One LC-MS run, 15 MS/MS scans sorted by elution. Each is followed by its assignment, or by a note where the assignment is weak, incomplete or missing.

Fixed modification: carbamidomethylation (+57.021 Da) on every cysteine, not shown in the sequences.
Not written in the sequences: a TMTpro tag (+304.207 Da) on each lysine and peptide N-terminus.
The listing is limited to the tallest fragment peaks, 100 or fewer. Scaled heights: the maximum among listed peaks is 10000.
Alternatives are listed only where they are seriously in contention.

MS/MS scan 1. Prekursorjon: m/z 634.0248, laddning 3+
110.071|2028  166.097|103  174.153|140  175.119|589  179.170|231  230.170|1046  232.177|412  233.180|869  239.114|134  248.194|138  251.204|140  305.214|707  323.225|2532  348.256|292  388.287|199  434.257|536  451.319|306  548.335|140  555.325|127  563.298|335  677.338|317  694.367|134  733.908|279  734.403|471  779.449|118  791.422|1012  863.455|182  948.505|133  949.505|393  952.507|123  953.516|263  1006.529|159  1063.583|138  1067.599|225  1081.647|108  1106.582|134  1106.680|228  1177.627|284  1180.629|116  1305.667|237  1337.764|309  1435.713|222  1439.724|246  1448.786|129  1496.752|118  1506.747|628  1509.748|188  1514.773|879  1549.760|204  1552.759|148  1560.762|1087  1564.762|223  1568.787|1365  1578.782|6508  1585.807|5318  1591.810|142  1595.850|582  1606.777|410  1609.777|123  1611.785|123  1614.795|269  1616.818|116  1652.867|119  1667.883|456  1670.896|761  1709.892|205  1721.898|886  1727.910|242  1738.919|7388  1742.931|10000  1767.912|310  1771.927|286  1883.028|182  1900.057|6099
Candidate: EENKGGED(-18.01)K (prob. 25%); or EENKGGE(-18.01)DK (prob. 10%)
These differ only in where the modification sits.
Precursor neutral mass: 1899.053 Da
Peaks accounted for (top candidate): 1900.057 (prec); 791.422 (y5); 305.214 (cleaved tag); 434.257 (b1); 734.403 (y4); 563.298 (b2); 677.338 (b3); 1337.764 (y7); 451.319 (y1); 733.908 (y8²⁺); 548.335 (y2); 1448.786 (y8-H2O); 555.325 (b4²⁺)

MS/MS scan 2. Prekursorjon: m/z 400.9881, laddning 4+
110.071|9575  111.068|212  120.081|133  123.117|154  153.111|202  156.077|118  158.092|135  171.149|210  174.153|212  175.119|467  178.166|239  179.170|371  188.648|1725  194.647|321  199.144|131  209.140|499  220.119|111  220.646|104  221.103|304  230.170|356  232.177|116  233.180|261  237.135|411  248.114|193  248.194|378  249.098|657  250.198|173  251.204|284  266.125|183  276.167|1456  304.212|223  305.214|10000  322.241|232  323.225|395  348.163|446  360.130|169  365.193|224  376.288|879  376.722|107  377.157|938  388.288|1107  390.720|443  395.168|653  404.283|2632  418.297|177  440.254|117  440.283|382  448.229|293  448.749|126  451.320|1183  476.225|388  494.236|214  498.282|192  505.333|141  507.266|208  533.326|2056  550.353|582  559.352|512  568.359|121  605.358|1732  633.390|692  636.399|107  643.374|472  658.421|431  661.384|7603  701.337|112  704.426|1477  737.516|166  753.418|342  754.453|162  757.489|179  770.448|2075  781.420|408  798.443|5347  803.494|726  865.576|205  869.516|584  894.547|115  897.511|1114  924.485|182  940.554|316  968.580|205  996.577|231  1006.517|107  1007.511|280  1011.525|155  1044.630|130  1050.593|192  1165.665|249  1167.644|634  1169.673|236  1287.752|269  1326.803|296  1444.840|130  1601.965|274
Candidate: VEQHVVD(-18.01)GK (prob. 90%)
Monoisotopic mass: 1599.9230 Da | Intensity explained: 74% | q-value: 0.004 | Protein match: RNA-splicing ligase RtcB homolog (Rtcb, Q6AYT3) | Precursor neutral mass: 1599.923 Da
Peaks accounted for: 305.214 (cleaved tag); 110.071 (H immonium); 661.384 (b3); 798.443 (b4); 404.283 (b1); 770.448 (a4); 533.326 (b2); 605.358 (y3); 704.426 (y4); 451.320 (y1); 897.511 (b5); 377.157 (internal EQH-H2O); 376.288 (a1); 803.494 (y5); 633.390 (a3); 395.168 (internal EQH); 869.516 (a5); 209.140 (internal HV-CO); 643.374 (b3-H2O); 390.720 (b4-H2O²⁺); 237.135 (internal HV); 781.420 (b4-NH3); 940.554 (y6); 996.577 (b6); 365.193 (internal QHV); 494.236 (internal EQHV); 171.149 (internal VV-CO); 968.580 (a6); 1050.593 (y7-H2O); 266.125 (internal QH); 505.333 (a2); 199.144 (internal VV); 440.254 (b5-H2O²⁺)

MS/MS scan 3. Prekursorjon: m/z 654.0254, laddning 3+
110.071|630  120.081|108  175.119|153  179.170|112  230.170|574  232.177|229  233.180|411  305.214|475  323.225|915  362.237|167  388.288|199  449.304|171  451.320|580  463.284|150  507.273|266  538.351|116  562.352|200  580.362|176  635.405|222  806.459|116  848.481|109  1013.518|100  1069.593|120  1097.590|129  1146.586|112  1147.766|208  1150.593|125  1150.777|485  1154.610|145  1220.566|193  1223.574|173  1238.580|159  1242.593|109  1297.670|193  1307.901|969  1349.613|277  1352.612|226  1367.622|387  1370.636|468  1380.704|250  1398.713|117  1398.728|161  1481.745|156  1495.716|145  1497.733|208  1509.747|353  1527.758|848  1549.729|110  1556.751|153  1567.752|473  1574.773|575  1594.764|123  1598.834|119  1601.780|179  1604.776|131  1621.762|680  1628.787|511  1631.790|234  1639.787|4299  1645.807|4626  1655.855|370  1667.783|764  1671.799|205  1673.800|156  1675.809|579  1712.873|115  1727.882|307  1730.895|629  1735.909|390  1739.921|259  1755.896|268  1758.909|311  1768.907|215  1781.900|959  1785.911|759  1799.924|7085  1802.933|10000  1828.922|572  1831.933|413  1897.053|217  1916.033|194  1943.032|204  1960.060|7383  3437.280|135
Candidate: none found
Precursor neutral mass: 1959.054 Da

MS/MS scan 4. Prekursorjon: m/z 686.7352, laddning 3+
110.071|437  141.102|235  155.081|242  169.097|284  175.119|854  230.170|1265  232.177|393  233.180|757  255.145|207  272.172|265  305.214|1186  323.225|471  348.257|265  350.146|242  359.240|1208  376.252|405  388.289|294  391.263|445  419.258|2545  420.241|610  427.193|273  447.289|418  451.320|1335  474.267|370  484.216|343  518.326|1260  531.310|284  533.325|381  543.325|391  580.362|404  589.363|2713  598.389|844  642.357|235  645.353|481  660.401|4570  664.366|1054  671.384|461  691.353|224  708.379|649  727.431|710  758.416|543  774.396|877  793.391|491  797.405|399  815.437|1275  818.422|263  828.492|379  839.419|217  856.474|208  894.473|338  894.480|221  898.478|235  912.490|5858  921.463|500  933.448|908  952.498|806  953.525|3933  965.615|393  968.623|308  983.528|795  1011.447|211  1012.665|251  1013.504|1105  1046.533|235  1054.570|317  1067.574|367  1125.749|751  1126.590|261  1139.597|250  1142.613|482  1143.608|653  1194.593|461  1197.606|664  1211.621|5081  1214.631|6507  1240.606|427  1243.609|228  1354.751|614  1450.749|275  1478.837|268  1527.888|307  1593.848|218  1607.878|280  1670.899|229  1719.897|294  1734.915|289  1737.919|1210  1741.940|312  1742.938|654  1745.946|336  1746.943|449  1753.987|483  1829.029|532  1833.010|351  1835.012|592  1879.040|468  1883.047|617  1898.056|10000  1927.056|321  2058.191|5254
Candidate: PESAEDLKEK (prob. 80%)
Precursor neutral mass: 2057.184 Da
Peaks accounted for: 2058.191 (prec); 451.320 (y1); 305.214 (cleaved tag); 933.448 (b6); 1125.749 (y4); 580.362 (y2); 1527.888 (y8); 531.310 (b2); 1607.878 (b9); 1478.837 (b8); 818.422 (b5); 1012.665 (y3); 1046.533 (b7)

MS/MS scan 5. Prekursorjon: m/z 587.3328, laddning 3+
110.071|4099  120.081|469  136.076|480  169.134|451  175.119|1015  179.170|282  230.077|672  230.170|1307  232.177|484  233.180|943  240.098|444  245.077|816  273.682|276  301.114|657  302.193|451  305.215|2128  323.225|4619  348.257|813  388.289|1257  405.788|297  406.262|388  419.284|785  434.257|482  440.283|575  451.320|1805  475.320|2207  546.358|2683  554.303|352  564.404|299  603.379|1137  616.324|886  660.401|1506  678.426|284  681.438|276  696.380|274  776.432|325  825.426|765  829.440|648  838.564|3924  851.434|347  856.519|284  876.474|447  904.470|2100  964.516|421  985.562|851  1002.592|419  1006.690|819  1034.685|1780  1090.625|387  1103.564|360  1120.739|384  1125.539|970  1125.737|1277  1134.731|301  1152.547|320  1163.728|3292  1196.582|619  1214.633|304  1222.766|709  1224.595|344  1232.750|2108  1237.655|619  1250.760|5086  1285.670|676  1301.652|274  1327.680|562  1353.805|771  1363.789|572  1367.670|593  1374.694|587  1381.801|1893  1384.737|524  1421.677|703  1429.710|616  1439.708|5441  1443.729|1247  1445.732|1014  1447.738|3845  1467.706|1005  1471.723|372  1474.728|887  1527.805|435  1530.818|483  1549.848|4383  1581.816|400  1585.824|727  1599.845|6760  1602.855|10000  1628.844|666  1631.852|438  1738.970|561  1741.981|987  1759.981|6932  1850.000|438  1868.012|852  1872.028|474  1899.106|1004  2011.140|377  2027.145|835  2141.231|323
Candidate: unassigned
Precursor neutral mass: 1758.977 Da

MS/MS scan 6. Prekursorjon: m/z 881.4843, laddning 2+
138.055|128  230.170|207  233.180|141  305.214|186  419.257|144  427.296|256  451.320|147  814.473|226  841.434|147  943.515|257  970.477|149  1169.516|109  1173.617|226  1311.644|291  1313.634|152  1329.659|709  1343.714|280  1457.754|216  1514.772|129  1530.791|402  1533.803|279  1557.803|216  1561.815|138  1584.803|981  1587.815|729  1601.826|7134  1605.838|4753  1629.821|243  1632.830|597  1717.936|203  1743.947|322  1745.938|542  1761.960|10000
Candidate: NGITEENLNK, carrying a sodium ion in place of a proton (+21.982 Da) at an undetermined site (prob. 40%)
Precursor neutral mass: 1760.954 Da
Peaks accounted for: 1761.960 (prec); 1311.644 (b9); 1343.714 (y9); 943.515 (y5); 305.214 (cleaved tag); 970.477 (b6); 451.320 (y1); 419.257 (b1)

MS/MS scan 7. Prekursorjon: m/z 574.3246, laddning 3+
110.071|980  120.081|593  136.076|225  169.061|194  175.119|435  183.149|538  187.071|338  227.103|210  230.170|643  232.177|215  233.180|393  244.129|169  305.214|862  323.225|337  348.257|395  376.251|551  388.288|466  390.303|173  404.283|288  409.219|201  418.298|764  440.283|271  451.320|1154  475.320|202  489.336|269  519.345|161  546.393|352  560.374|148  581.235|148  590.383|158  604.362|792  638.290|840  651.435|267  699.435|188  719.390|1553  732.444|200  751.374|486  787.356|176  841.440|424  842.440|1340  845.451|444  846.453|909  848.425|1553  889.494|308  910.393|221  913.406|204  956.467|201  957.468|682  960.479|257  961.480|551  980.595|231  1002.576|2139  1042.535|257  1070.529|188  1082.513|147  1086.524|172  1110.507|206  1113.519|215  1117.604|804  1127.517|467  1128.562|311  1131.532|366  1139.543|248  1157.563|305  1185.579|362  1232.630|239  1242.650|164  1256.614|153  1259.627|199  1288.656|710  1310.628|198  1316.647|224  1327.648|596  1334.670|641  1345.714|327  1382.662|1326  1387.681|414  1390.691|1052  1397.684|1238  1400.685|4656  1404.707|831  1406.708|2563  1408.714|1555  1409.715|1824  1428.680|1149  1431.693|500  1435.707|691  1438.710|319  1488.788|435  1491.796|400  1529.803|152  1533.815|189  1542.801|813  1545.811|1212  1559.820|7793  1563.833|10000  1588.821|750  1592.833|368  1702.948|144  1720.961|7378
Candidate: ALDDISESIK with a sodium ion in place of a proton (+21.982 Da) (unlocalised) (prob. 40%)
Precursor neutral mass: 1719.952 Da
Peaks accounted for: 1720.961 (prec); 1002.576 (y6); 719.390 (b4); 451.320 (y1); 305.214 (cleaved tag); 1117.604 (y7); 604.362 (b3); 376.251 (b1); 348.257 (a1); 546.393 (y2-H2O); 1345.714 (y9); 889.494 (y5); 1157.563 (b8); 489.336 (b2); 651.435 (y3); 1042.535 (a7); 1139.543 (b8-H2O); 1232.630 (y8); 1070.529 (b7)

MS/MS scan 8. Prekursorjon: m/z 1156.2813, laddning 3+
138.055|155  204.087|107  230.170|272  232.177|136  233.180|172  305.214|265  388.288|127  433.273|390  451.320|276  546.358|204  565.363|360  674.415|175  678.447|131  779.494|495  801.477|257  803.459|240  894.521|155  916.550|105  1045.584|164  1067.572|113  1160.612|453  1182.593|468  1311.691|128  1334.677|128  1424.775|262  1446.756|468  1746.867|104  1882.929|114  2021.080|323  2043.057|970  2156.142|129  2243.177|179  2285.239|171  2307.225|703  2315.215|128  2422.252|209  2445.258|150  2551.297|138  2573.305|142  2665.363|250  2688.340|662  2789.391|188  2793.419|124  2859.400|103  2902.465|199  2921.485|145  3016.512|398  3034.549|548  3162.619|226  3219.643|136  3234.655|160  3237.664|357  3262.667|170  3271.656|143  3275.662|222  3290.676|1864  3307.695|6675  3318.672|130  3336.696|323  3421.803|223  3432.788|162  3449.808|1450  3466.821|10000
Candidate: QLQELEDKQNADISAMQDTINK, carrying a sodium ion in place of a proton (+21.982 Da) at an undetermined site (prob. 90%)
Protein match: Neurofilament light polypeptide (Nefl, P19527) | Precursor neutral mass: 3465.822 Da
Peaks accounted for: 3466.821 (prec); 2043.057 (b12); 2307.225 (y15); 2688.340 (b18); 3034.549 (y21); 779.494 (y4); 1160.612 (b7); 3016.512 (b21); 433.273 (b1); 565.363 (y2); 451.320 (y1); 305.214 (cleaved tag); 1424.775 (y10); 803.459 (b4); 2422.252 (y16); 546.358 (b2); 2902.465 (b20); 2789.391 (b19); 2243.177 (b14); 674.415 (b3); 1045.584 (b6); 894.521 (y5); 2445.258 (b16); 2921.485 (y20); 2573.305 (b17); 2551.297 (y17); 678.447 (y3); 2156.142 (b13); 1311.691 (y9); 2793.419 (y19); 916.550 (b5); 1746.867 (y13)

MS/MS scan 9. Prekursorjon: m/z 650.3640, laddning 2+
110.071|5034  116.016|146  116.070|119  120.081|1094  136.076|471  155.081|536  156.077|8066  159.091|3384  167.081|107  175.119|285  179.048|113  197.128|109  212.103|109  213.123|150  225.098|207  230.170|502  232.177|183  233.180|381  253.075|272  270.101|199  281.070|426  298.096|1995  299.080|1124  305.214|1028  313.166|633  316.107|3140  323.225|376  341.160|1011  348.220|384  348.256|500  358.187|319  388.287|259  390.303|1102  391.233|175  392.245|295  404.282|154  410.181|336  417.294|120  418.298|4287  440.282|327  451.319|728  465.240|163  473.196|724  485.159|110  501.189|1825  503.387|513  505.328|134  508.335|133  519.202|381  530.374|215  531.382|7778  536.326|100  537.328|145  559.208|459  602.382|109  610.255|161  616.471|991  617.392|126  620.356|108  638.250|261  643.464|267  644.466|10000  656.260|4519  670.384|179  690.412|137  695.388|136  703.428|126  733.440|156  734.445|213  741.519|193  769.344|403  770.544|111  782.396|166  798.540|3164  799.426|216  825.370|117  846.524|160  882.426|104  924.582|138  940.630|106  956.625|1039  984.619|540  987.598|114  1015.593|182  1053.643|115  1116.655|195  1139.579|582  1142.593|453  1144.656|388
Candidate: LLLPGWCH (prob. 99%)
Monoisotopic mass: 1298.7130 Da | Intensity explained: 78% | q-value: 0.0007 | Protein match: Neurochondrin (Ncdn, O35095) | Precursor neutral mass: 1298.713 Da | Cleavage: one end was not made by the enzyme
Peaks accounted for: 644.466 (b3); 156.077 (y1); 531.382 (b2); 110.071 (H immonium); 656.260 (y5); 418.298 (b1); 159.091 (W immonium); 798.540 (b5); 316.107 (y2); 298.096 (y2-H2O); 501.189 (internal PGWC); 390.303 (a1); 956.625 (a6); 305.214 (cleaved tag); 341.160 (internal PGW); 616.471 (a3); 984.619 (b6); 155.081 (internal PG); 503.387 (a2); 559.208 (y4); 769.344 (y6); 1144.656 (b7); 1116.655 (a7); 741.519 (b4); 770.544 (a5); 882.426 (y7)

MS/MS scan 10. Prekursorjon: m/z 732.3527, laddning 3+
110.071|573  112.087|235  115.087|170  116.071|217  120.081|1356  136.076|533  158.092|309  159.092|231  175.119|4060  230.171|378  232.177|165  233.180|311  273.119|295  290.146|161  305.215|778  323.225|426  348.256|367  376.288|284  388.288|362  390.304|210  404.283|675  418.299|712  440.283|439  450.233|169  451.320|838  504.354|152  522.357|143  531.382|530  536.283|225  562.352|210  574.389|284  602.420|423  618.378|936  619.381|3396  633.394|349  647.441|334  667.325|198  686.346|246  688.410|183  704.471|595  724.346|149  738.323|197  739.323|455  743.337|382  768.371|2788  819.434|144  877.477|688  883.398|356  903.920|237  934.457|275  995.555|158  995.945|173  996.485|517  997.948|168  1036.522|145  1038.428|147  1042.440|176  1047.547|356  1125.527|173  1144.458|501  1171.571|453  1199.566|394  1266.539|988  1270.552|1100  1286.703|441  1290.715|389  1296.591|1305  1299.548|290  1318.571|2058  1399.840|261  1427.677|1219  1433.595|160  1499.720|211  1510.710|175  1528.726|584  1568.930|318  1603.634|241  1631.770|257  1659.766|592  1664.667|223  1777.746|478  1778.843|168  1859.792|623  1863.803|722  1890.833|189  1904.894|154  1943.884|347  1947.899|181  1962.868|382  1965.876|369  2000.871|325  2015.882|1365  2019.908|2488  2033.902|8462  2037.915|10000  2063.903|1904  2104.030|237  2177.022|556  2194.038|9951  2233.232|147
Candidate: LLACDGNEIDTMFVDR + a sodium ion in place of a proton (+21.982 Da) (site open) (prob. 90%)
Precursor neutral mass: 2194.036 Da
Peaks accounted for: 175.119 (y1); 768.371 (y6); 120.081 (F immonium); 1296.591 (y11); 1427.677 (b10); 305.215 (cleaved tag); 418.299 (b1); 1659.766 (b12); 1528.726 (b11); 531.382 (b2); 996.485 (y8); 1777.746 (y15); 1171.571 (a8); 602.420 (b3); 1199.566 (b8); 883.398 (y7); 158.092 (y1-NH3); 273.119 (y2-NH3); 1631.770 (a12); 112.087 (R-NH3 immonium); 536.283 (y4); 1664.667 (y14); 390.304 (a1); 667.325 (y5); 1510.710 (b11-H2O); 1125.527 (y9); 290.146 (y2); 1433.595 (y12)

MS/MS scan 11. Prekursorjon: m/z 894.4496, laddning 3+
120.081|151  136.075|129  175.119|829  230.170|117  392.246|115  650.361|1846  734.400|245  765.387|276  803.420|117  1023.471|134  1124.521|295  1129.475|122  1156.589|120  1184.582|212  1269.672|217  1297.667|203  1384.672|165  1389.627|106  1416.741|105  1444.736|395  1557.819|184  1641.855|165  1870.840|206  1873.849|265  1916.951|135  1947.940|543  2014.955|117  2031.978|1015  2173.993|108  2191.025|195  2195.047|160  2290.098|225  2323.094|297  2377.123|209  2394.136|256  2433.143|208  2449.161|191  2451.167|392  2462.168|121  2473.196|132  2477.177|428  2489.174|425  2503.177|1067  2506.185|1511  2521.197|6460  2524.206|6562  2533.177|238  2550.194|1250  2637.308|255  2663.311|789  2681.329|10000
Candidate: none found
Precursor neutral mass: 2680.327 Da

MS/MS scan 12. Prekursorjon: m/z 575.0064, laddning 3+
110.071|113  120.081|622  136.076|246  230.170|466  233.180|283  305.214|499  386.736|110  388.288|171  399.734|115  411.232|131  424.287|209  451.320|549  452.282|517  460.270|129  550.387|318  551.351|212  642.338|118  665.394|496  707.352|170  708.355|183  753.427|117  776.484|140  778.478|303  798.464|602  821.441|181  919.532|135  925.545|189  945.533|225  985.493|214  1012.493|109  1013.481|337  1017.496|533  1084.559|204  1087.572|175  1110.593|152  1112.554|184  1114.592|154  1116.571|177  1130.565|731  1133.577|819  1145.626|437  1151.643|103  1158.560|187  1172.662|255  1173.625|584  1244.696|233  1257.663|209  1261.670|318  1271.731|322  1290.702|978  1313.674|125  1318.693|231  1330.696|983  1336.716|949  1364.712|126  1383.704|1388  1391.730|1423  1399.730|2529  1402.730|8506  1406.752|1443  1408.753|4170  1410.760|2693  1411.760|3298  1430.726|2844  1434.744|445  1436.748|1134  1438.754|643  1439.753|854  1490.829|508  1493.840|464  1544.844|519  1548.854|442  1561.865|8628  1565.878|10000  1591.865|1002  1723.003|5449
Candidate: FVNLFPEVK, carrying a sodium ion in place of a proton (+21.982 Da) at an undetermined site (prob. 40%)
Precursor neutral mass: 1721.997 Da
Peaks accounted for: 1723.003 (prec); 120.081 (F immonium); 798.464 (y4); 1173.625 (b7); 451.320 (y1); 452.282 (b1); 305.214 (cleaved tag); 665.394 (b3); 1145.626 (a7); 1271.731 (y8); 550.387 (y2); 778.478 (b4); 1172.662 (y7); 945.533 (y5); 551.351 (b2); 424.287 (a1); 925.545 (b5); 399.734 (y4²⁺)

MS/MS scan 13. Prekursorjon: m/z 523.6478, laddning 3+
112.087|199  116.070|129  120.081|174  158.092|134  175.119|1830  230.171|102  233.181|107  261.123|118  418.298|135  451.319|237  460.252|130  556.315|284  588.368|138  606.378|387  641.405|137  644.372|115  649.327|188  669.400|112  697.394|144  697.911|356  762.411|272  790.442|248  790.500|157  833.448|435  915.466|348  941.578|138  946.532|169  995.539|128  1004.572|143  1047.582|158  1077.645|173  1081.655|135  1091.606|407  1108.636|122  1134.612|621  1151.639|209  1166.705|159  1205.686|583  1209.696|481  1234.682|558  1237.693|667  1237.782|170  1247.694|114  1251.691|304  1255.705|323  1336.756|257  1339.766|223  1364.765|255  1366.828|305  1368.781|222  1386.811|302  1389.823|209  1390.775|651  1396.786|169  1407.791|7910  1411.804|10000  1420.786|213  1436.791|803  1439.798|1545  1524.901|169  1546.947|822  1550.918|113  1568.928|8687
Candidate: unassigned
Precursor neutral mass: 1567.922 Da

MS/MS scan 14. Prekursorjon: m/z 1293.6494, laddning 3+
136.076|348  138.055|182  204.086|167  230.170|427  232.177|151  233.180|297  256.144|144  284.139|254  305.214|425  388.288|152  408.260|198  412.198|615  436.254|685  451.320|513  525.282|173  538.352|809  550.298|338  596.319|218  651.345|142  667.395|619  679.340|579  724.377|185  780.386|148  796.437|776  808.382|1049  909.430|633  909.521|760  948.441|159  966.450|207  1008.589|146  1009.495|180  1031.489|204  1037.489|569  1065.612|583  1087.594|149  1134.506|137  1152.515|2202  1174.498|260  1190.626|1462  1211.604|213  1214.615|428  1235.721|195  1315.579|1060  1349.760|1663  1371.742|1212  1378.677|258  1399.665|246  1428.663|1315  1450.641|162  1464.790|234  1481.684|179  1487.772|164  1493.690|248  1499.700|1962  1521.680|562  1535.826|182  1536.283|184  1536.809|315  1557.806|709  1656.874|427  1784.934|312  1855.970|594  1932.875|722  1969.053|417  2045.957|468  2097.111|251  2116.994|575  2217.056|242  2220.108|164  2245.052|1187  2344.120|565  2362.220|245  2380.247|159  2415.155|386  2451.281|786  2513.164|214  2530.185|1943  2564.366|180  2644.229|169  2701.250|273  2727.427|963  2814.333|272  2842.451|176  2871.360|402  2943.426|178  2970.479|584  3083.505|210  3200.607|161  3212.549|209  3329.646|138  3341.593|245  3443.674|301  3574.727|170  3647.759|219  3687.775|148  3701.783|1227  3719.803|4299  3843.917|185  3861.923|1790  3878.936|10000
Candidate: not identified
Precursor neutral mass: 3877.926 Da

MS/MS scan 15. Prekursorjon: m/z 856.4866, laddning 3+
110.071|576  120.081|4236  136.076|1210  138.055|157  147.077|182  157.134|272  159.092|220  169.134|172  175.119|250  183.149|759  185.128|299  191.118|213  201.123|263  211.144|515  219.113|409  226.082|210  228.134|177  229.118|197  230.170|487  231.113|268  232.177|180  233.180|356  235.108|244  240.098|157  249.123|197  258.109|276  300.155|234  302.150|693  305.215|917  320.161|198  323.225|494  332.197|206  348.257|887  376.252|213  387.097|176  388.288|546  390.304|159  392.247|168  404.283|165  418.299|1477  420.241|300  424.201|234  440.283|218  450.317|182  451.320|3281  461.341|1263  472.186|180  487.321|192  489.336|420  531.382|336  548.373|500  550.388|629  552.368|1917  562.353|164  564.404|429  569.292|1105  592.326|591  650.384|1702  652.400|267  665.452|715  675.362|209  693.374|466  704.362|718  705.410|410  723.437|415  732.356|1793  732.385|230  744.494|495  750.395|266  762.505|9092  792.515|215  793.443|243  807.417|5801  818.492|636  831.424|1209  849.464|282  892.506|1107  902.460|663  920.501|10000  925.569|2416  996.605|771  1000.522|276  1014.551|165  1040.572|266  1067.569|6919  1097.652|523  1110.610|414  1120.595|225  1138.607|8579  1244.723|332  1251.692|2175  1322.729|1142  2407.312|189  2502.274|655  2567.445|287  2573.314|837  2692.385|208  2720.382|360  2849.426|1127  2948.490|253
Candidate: DTATGGIFAIAFTAYPLTK as its M+1 isotope (prob. 99%)
Monoisotopic mass: 2565.4340 Da | Intensity explained: 72% | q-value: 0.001 | Protein match: CUB and Sushi multiple domains 2 (Csmd2, A0ABK0LJ80) | Precursor neutral mass: 2566.438 Da (M+1 peak)
Peaks accounted for: 920.501 (b7); 762.505 (y4); 1138.607 (b9); 1067.569 (b8); 807.417 (b6); 120.081 (F immonium); 451.320 (y1); 925.569 (y5); 1251.692 (b10); 552.368 (y2); 136.076 (Y immonium); 1322.729 (b11); 892.506 (a7); 305.215 (cleaved tag); 996.605 (y6); 183.149 (internal PL-CO); 665.452 (y3); 302.150 (internal AFT-H2O); 592.326 (b3); 1097.652 (y7); 211.144 (internal PL); 744.494 (y4-H2O); 693.374 (b4); 1110.610 (a9); 219.113 (internal FA); 1244.723 (y8); 420.241 (b1); 185.128 (internal AI); 157.134 (internal AI-CO); 231.113 (internal FT-H2O); 750.395 (b5); 235.108 (internal AY); 732.385 (b5-H2O); 1120.595 (b9-H2O); 191.118 (internal FA-CO); 675.362 (b4-H2O); 332.197 (internal IFA); 320.161 (internal AFT); 249.123 (internal FT); 228.134 (internal GGI); 392.247 (a1)

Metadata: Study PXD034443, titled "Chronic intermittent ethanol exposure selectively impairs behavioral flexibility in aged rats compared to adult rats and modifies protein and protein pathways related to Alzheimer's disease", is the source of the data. Derived from Rattus norvegicus. Experimental condition: material: hippocampus; time: aged (70 weeks old at start); tmt mix: ethanol gavage and water gavage rats; fraction: 21. enzyme=trypsin. Acquisition was done on Q Exactive HF.